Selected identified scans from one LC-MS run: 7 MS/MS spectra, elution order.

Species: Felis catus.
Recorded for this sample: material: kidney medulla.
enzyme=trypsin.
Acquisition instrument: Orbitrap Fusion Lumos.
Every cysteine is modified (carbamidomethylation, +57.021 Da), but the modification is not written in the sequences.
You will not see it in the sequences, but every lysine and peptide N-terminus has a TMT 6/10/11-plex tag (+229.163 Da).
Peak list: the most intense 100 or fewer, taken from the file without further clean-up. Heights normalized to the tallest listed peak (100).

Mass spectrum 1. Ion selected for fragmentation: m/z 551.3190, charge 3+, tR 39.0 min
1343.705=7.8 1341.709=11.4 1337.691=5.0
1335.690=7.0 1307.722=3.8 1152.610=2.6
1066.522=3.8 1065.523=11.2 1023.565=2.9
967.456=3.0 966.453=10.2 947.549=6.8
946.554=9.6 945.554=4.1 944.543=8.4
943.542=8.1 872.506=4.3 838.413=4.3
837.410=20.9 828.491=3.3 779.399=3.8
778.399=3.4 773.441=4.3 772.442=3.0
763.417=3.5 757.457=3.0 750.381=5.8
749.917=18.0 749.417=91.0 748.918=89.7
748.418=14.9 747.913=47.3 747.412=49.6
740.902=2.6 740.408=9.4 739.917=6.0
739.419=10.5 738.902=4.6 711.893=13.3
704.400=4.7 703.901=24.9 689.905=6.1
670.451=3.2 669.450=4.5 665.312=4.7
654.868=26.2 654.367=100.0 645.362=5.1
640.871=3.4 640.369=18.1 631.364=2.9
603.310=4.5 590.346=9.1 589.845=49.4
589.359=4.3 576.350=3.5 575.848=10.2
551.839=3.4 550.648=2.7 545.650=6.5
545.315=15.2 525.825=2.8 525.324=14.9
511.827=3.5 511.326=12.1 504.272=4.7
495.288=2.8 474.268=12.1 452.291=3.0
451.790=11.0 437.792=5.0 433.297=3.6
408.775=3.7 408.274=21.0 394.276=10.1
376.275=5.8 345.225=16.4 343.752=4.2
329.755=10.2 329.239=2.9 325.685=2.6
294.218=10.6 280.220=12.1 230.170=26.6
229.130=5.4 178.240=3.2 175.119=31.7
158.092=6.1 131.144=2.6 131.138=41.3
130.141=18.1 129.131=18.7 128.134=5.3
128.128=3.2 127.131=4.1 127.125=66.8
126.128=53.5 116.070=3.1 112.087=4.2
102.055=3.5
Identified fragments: 175.119 y1+ +R, 345.225 y3+ +VA, 474.268 y4+ +E, 603.310 y5+ +E, 750.381 y6+ +F, 837.410 y7+ +S, 966.453 y8+ +E, 1065.523 y9+ +V, 294.218 b1++ +K, 343.752 b2++ +V, 408.274 b3++ +E, 451.790 b4++ +S, 525.324 b5++ +F, 589.845 b6++ +E, 1307.722 b7+ +E, 654.367 b7++, 703.901 b8++ +V, 739.419 b9++ +A, 158.092 y1-NH3+, 229.130 y2-NH3+, 645.362 b7-H2O++, 545.315 precursor-H2O+++, 102.055 imm E, 112.087 imm R-NH3, 230.170 whole tag, 126.128 reporter ion, 127.125 reporter ion, 127.131 reporter ion, 128.128 reporter ion, 128.134 reporter ion, 129.131 reporter ion, 130.141 reporter ion, 131.138 reporter ion, 131.144 reporter ion, 408.775 b3++ M+1, 452.291 b4++ M+1, 525.825 b5++ M+1, 545.650 precursor-H2O+++ M+1, 590.346 b6++ M+1, 654.868 b7++ M+1, 704.400 b8++ M+1, 739.917 b9++ M+1, 838.413 y7+ M+1, 967.456 y8+ M+1, 1066.522 y9+ M+1
Best match: KVESFEEVAR - 99%
Theoretical neutral mass: 1650.9347 Da
Mass error: +0.3 ppm
Bonds covered: 9 of 9

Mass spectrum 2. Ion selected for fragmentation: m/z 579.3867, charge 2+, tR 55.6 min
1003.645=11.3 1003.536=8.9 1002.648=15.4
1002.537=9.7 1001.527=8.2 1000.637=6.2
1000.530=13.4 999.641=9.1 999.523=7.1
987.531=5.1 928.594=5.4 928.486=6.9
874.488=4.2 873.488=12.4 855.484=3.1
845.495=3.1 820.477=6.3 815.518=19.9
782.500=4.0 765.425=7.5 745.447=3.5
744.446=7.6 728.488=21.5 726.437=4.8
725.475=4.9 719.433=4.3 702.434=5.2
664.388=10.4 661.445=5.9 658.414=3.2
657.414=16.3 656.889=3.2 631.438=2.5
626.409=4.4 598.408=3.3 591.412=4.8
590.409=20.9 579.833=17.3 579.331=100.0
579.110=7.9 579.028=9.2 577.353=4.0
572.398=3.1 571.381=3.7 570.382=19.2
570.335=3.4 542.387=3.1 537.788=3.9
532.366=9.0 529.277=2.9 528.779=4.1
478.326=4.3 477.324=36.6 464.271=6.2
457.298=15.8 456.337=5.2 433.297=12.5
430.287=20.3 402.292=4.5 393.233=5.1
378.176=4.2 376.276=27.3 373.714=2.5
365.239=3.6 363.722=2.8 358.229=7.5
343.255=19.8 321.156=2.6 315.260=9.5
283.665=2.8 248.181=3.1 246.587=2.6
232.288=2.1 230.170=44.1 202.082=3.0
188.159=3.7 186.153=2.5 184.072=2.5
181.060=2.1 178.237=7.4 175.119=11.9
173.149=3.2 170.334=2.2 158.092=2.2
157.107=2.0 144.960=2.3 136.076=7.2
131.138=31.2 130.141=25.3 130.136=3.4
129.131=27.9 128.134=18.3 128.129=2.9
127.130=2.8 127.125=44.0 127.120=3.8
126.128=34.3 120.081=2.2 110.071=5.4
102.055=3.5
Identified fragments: 376.276 y1+ +K, 433.297 y2+ +G, 532.366 y3+ +V, 631.438 y4+ +V, 728.488 y5+ +P, 815.518 y6+ +S, 343.255 b1+ +L, 430.287 b2+ +S, 626.409 b4+ +PV, 725.475 b5+ +V, 782.500 b6+ +G, 315.260 a1+, 402.292 a2+, 570.382 precursor-H2O++, 230.170 whole tag, 126.128 reporter ion, 127.120 reporter ion, 127.125 reporter ion, 127.130 reporter ion, 128.129 reporter ion, 128.134 reporter ion, 129.131 reporter ion, 130.136 reporter ion, 130.141 reporter ion, 131.138 reporter ion
Best match: LSPVVGK - 99%
Theoretical neutral mass: 1156.7585 Da
Mass error: +0.3 ppm
Bonds covered: 6 of 6

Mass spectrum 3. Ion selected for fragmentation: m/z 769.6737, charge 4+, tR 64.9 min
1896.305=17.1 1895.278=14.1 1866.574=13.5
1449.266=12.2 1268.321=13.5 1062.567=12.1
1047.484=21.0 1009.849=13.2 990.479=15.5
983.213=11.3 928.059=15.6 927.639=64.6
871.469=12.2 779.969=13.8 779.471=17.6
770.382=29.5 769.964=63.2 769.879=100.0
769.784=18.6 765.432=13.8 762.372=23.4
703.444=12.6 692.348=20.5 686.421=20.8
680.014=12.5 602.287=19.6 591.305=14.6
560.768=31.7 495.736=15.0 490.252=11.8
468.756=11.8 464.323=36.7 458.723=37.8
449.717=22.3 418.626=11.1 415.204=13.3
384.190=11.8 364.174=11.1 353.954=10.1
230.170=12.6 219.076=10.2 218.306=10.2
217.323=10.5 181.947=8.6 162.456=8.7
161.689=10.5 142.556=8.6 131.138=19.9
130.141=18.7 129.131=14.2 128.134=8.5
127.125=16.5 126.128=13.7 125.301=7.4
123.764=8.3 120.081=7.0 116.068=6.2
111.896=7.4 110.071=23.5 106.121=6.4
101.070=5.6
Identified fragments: 927.639 y4+, 464.323 y4++, 686.421 y8++, 779.471 y10++ +SV, 928.059 y13++ +PSI, 490.252 b2+ +ME, 591.305 b3+ +T, 692.348 b4+ +T, 415.204 b5++ +H, 458.723 b6++ +S, 560.768 b8++ +FG, 449.717 b6-H2O++, 602.287 b9-H2O++, 101.070 imm Q, 110.071 imm H, 120.081 imm F, 230.170 whole tag, 126.128 reporter ion, 127.125 reporter ion, 128.134 reporter ion, 129.131 reporter ion, 130.141 reporter ion, 131.138 reporter ion, 779.969 y10++ M+1
Best match: METTHSFGTPSISVSTQQPPKK - 90%
Theoretical neutral mass: 3074.6679 Da
Mass error: -0.7 ppm
Bonds covered: 10 of 21

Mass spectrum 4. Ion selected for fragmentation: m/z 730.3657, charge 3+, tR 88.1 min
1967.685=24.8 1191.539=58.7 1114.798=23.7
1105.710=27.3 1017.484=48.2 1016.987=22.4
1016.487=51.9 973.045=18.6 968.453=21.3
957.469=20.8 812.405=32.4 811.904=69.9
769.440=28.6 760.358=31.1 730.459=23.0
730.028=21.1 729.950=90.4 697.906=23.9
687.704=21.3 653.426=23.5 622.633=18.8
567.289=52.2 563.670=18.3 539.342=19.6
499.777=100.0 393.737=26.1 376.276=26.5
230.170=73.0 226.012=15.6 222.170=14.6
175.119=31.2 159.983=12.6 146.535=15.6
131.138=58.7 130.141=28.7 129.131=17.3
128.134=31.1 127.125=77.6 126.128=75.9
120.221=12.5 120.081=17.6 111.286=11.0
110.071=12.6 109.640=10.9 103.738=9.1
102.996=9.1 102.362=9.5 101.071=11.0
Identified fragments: 175.119 y1+ +R, 567.289 y4+ +YQT, 1191.539 y9+, 393.737 b5++, 499.777 b7++ +PD, 811.904 b12++, 957.469 b14++ +YQ, 769.440 b5-NH3+, 101.071 imm Q, 120.081 imm F, 230.170 whole tag, 126.128 reporter ion, 127.125 reporter ion, 128.134 reporter ion, 129.131 reporter ion, 130.141 reporter ion, 131.138 reporter ion, 812.405 b12++ M+1
Best match: LEASRPDFFSQDYQTR - 90%
Theoretical neutral mass: 2188.0752 Da
Mass error: +0.0 ppm
Bonds covered: 5 of 15

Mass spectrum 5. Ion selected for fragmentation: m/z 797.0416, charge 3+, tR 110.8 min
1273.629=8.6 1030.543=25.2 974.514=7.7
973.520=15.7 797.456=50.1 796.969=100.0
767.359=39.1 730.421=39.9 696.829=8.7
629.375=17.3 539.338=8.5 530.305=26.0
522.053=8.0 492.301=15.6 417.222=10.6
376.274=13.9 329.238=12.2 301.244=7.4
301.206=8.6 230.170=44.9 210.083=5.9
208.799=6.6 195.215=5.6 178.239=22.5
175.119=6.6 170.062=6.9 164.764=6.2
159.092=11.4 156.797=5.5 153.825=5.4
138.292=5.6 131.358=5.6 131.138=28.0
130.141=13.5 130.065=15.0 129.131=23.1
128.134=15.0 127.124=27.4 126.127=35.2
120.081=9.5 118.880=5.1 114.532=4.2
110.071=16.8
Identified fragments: 175.119 y1+ +R, 417.222 y3+ +QN, 530.305 y4+ +I, 629.375 y5+ +V, 730.421 y6+ +T, 973.520 y8+ +GW, 1030.543 y9+ +G, 1273.629 y11+ +EN, 329.238 b1+ +V, 492.301 b2+ +Y, 767.359 b4+ +CD, 301.244 a1+, 159.092 imm W, 230.170 whole tag, 126.127 reporter ion, 127.124 reporter ion, 128.134 reporter ion, 129.131 reporter ion, 130.141 reporter ion, 131.138 reporter ion
Best match: VYCDM[Oxidation]TTENGGWTVIQNR - 99%
Theoretical neutral mass: 2388.1041 Da
Mass error: -0.5 ppm
Bonds covered: 11 of 17

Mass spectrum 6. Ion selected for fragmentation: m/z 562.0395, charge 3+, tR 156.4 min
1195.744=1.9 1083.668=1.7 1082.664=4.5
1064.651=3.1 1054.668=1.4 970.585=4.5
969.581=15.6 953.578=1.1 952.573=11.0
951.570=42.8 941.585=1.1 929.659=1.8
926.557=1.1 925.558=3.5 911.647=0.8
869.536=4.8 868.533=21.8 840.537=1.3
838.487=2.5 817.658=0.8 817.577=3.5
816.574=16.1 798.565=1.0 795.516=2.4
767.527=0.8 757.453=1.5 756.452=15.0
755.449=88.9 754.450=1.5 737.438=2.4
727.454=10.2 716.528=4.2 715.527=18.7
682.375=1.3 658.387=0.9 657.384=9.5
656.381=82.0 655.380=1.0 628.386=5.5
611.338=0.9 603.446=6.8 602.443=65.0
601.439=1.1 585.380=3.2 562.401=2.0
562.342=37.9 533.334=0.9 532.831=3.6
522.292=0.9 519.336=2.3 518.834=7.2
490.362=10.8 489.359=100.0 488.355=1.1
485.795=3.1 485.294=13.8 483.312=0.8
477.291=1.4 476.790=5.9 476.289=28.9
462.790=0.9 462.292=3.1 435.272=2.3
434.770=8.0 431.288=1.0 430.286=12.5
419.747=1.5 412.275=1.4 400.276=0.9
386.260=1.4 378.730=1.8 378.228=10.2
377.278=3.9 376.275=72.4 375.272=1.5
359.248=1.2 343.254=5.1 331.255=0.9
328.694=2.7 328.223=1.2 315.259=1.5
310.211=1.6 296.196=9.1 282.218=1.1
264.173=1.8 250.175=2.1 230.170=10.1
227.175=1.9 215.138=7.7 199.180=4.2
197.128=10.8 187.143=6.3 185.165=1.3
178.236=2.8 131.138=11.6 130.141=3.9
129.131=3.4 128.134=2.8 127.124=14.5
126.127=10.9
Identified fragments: 376.275 y1+ +K, 489.359 y2+ +I, 602.443 y3+ +L, 715.527 y4+ +L, 816.574 y5+ +T, 929.659 y6+ +L, 343.254 b1+ +L, 430.286 b2+ +S, 656.381 b4+ +PE, 755.449 b5+ +V, 868.533 b6+ +L, 969.581 b7+ +T, 1082.664 b8+ +L, 1195.744 b9+ +L, 359.248 y1-NH3+, 798.565 y5-H2O+, 400.276 y5-NH3++, 911.647 y6-H2O+, 412.275 b2-H2O+, 737.438 b5-H2O+, 951.570 b7-H2O+, 1064.651 b8-H2O+, 315.259 a1+, 628.386 a4+, 727.454 a5+, 840.537 a6+, 941.585 a7+, 1054.668 a8+, 187.143 int. LT-CO, 197.128 int. LT-H2O, 199.180 int. LL-CO, 215.138 int. LT, 227.175 int. LL, 310.211 int. LTL-H2O, 328.223 int. LTL, 230.170 whole tag, 126.127 reporter ion, 127.124 reporter ion, 128.134 reporter ion, 129.131 reporter ion, 130.141 reporter ion, 131.138 reporter ion, 377.278 y1+ M+1, 431.288 b2+ M+1, 490.362 y2+ M+1, 603.446 y3+ M+1, 657.384 b4+ M+1, 658.387 b4+ M+2, 716.528 y4+ M+1, 756.452 b5+ M+1, 757.453 b5+ M+2, 817.577 y5+ M+1, 869.536 b6+ M+1, 952.573 b7-H2O+ M+1, 953.578 b7-H2O+ M+2, 970.585 b7+ M+1, 1083.668 b8+ M+1
Best match: LSPEVLTLLIK - 99%
Theoretical neutral mass: 1683.0952 Da
Mass error: +0.9 ppm
Bonds covered: 9 of 10

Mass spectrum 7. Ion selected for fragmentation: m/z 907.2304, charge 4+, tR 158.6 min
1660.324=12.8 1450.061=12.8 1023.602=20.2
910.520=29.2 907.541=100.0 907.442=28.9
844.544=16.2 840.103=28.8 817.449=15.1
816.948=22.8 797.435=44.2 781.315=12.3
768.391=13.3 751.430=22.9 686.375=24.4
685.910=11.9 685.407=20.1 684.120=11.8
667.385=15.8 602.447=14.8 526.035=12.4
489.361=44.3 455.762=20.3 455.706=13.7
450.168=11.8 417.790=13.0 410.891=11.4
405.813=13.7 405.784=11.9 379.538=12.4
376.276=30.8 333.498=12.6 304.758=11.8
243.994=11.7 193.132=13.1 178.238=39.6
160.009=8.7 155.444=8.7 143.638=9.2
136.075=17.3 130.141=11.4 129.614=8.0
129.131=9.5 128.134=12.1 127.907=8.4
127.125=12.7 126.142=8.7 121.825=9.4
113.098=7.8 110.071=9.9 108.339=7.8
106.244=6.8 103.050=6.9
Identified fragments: 376.276 y1+ +K, 489.361 y2+ +I, 602.447 y3+ +L, 844.544 y6+ +GNA, 667.385 y11++, 797.435 b5+, 910.520 b6+ +L, 1023.602 b7+ +L, 136.075 imm Y, 127.125 reporter ion, 128.134 reporter ion, 129.131 reporter ion, 130.141 reporter ion
Best match: INNPELLGQYMIDAGTEFGPGTAYGNALIK - 90%
Theoretical neutral mass: 3624.8904 Da
Mass error: +0.6 ppm
Bonds covered: 8 of 29